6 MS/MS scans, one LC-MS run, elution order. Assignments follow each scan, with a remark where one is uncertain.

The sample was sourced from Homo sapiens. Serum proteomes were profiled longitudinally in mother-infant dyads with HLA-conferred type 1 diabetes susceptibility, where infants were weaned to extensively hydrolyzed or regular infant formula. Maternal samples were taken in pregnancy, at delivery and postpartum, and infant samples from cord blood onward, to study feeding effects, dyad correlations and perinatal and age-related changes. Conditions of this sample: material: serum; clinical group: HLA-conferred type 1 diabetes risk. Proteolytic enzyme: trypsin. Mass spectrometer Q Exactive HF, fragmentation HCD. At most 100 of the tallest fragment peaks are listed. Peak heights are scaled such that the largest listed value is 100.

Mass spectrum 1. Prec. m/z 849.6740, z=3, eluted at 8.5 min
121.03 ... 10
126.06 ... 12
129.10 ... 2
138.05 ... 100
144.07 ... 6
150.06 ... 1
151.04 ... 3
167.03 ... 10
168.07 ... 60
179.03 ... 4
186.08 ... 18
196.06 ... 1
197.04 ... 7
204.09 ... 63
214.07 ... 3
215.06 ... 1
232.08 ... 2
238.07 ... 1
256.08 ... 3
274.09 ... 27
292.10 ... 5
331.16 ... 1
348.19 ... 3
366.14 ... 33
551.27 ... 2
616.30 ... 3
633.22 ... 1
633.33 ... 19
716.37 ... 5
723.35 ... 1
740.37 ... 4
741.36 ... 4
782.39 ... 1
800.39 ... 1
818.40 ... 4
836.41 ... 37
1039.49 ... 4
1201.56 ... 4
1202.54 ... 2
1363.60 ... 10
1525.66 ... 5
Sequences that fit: no reliable match

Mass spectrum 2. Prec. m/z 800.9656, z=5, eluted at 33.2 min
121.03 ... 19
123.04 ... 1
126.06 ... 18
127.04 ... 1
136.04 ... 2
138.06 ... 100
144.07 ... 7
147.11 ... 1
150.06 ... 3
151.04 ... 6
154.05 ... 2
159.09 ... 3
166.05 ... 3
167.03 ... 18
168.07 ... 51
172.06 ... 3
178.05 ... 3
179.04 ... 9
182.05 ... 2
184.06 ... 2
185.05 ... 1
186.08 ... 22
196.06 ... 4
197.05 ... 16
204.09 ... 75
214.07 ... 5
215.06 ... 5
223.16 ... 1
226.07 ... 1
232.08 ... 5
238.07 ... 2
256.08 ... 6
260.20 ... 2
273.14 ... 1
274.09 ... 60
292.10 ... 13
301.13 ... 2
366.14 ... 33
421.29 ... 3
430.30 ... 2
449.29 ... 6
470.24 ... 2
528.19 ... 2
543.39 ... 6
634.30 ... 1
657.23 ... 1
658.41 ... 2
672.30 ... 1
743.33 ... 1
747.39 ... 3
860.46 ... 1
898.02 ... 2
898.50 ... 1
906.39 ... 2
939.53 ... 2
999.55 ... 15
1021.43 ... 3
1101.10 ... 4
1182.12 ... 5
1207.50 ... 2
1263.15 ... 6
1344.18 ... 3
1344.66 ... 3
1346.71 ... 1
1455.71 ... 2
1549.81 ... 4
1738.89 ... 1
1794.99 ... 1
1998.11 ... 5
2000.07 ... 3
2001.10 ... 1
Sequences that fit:
- VVLHPN[Glycan:HexNAc4Hex5NeuAc2]YSQVDIGLIK at M+1 | 90%
Protein match: Haptoglobin (HP, P00738); Organism: Homo sapiens
Matched peaks: 138.06 (HexNAc fragment oxonium), 144.07 (HexNAc fragment oxonium), 147.11 (y1), 168.07 (HexNAc-2H2O oxonium), 186.08 (HexNAc-H2O oxonium), 204.09 (HexNAc oxonium), 260.20 (y2), 274.09 (NeuAc-H2O oxonium), 292.10 (NeuAc oxonium), 366.14 (HexHexNAc oxonium), 421.29 (a4), 430.30 (y4), 449.29 (b4), 528.19 (Hex2HexNAc oxonium), 543.39 (y5), 657.23 (HexHexNAcNeuAc oxonium), 658.41 (y6), 999.55 (Y1++), 1101.10 (Y2++), 1182.12 (Y3++), 1263.15 (Y4++), 1344.18 (Y5++), 1998.11 (Y1)

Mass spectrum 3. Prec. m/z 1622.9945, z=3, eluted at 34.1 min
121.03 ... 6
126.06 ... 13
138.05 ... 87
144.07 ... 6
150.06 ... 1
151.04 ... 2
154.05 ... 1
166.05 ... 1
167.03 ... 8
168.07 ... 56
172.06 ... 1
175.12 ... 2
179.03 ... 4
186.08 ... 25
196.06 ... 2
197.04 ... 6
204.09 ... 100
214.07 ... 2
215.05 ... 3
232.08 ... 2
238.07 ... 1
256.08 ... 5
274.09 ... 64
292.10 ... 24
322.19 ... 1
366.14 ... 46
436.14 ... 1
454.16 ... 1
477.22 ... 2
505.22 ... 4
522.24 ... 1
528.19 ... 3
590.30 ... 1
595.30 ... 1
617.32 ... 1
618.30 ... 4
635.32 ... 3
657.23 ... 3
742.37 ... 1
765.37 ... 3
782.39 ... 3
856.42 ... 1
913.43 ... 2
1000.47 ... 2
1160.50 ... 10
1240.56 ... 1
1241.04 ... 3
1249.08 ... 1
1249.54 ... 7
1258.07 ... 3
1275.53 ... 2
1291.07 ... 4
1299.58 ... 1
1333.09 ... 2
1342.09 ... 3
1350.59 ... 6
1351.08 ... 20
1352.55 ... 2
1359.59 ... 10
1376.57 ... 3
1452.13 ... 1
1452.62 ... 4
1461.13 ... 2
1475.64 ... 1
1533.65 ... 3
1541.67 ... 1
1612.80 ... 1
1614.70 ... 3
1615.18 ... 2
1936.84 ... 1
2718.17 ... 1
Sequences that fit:
- QQQHLFGSNVTDC[Carbamidomethyl]SGNFC[Carbamidomethyl]LFR carrying about 2352 Da of N-glycan of unsettled composition | 90%
Matched peaks: 138.05 (HexNAc fragment oxonium), 144.07 (HexNAc fragment oxonium), 168.07 (HexNAc-2H2O oxonium), 175.12 (y1), 186.08 (HexNAc-H2O oxonium), 204.09 (HexNAc oxonium), 274.09 (NeuAc-H2O oxonium), 292.10 (NeuAc oxonium), 322.19 (y2), 366.14 (HexHexNAc oxonium), 505.22 (b4-NH3), 522.24 (b4), 528.19 (Hex2HexNAc oxonium), 595.30 (y4), 617.32 (b5-H2O), 618.30 (b5-NH3), 635.32 (b5), 657.23 (HexHexNAcNeuAc oxonium), 742.37 (y5), 765.37 (b6-NH3), 782.39 (b6), 856.42 (y6), 913.43 (y7), 1000.47 (y8), 1160.50 (y9), 1258.07 (Y0++), 1275.53 (y10), 1359.59 (Y1++), 1376.57 (y11), 1461.13 (Y2++), 1475.64 (y12)

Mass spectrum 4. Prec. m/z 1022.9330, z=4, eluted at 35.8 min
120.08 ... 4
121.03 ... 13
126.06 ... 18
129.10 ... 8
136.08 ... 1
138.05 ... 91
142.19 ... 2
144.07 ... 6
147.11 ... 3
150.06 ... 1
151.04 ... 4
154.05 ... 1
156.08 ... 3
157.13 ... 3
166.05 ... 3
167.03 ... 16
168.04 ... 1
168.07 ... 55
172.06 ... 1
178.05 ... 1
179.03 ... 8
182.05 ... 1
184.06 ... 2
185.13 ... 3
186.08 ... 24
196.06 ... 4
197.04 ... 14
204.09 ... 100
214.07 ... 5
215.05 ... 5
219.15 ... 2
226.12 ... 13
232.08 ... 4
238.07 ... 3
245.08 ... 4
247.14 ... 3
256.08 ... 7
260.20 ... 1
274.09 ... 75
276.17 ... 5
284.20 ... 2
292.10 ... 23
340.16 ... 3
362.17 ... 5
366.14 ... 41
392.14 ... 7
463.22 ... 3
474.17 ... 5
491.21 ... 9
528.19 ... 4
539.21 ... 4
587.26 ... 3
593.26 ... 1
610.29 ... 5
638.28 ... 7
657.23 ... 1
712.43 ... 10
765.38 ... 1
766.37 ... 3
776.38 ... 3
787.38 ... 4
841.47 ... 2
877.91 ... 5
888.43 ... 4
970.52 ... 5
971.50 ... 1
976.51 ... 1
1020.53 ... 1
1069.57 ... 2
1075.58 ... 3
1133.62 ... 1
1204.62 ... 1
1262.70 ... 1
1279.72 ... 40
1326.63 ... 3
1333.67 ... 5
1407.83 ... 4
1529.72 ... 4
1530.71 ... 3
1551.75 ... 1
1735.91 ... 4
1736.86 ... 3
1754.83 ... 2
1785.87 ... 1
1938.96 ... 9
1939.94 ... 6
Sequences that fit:
- ALPQPQNVTSLLGC[Carbamidomethyl]TH, glycosylated (about 2353 Da of glycan, composition uncertain) | 90%
Matched peaks: 138.05 (HexNAc fragment oxonium), 144.07 (HexNAc fragment oxonium), 156.08 (y1), 157.13 (a2), 168.07 (HexNAc-2H2O oxonium), 185.13 (b2), 186.08 (HexNAc-H2O oxonium), 204.09 (HexNAc oxonium), 226.12 (internal PQ), 284.20 (internal LLG), 340.16 (internal PQN), 366.14 (HexHexNAc oxonium), 474.17 (y4), 528.19 (Hex2HexNAc oxonium), 587.26 (y5), 776.38 (y14++), 787.38 (y7), 888.43 (y8), 1262.70 (b12), 1326.63 (y12), 1551.75 (y14), 1735.91 (Y0), 1938.96 (Y1)

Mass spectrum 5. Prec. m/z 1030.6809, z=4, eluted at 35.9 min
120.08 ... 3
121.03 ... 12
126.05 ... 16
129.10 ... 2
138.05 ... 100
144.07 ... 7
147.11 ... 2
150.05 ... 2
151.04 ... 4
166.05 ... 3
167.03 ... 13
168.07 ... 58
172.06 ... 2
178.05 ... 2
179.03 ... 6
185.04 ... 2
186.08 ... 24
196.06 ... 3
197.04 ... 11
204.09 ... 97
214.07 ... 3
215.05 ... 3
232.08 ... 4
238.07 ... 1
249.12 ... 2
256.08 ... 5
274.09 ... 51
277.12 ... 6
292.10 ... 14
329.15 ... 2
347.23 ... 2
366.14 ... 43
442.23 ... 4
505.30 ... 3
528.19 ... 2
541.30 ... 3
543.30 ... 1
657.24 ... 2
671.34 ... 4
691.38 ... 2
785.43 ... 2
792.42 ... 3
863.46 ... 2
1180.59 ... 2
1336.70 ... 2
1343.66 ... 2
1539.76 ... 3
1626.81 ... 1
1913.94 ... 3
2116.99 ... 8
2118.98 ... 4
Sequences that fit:
- FEVDSPVYN[Glycan:HexNAc4Hex5NeuAc2]ATWSASLK at M+1 | 90%
Protein match: Apolipoprotein B-100 (APOB, P04114); Organism: Homo sapiens
Matched peaks: 120.08 (F immonium), 129.10 (y1-H2O), 138.05 (HexNAc fragment oxonium), 144.07 (HexNAc fragment oxonium), 147.11 (y1), 168.07 (HexNAc-2H2O oxonium), 186.08 (HexNAc-H2O oxonium), 204.09 (HexNAc oxonium), 249.12 (a2), 274.09 (NeuAc-H2O oxonium), 277.12 (b2), 292.10 (NeuAc oxonium), 347.23 (y3), 366.14 (HexHexNAc oxonium), 505.30 (y5), 528.19 (Hex2HexNAc oxonium), 657.24 (HexHexNAcNeuAc oxonium), 691.38 (y6), 792.42 (y7), 863.46 (y8), 1336.70 (y12), 1913.94 (Y0), 2116.99 (Y1)

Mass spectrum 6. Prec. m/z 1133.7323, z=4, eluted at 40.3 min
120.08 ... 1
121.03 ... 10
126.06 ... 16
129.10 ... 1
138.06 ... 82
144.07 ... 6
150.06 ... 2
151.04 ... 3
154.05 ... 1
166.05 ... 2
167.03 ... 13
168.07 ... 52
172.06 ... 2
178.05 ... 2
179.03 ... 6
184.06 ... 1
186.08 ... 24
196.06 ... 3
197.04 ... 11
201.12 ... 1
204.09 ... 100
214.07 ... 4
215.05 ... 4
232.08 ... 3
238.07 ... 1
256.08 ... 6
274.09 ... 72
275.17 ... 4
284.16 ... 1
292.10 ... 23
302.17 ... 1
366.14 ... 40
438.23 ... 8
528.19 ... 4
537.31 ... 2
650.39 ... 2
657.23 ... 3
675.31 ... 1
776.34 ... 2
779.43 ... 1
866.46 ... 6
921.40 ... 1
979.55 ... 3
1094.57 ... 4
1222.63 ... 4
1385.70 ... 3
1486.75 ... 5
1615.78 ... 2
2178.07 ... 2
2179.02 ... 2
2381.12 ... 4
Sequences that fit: no confident match